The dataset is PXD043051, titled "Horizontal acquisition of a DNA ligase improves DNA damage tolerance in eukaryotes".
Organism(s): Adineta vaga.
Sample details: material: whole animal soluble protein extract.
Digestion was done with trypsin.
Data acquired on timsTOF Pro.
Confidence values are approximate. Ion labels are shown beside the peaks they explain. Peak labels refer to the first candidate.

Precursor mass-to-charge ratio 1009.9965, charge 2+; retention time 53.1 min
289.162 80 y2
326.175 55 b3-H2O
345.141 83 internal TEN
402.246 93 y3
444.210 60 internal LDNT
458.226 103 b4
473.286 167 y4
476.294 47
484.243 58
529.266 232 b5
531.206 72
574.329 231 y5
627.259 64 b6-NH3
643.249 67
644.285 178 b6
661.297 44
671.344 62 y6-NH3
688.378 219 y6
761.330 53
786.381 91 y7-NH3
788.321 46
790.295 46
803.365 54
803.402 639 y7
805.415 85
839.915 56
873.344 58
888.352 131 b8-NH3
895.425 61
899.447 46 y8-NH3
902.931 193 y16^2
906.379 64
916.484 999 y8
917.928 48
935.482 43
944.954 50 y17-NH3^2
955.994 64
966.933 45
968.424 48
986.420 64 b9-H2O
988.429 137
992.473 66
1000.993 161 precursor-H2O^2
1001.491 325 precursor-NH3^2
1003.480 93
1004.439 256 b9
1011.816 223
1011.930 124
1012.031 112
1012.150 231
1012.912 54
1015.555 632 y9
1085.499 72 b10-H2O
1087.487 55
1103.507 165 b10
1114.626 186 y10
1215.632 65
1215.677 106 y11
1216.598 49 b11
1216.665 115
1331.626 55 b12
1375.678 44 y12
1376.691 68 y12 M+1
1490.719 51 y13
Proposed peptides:
1. LTENADC[Carbamidomethyl]TVVLDNTALNR: 99%
Elemental formula: C82H139N25O32S
Monoisotopic mass: 2017.9739 Da
Intensity explained: 72%
Bonds covered: 14 of 17
Order taken from the database: L1-T2, E3-N4, N17-R18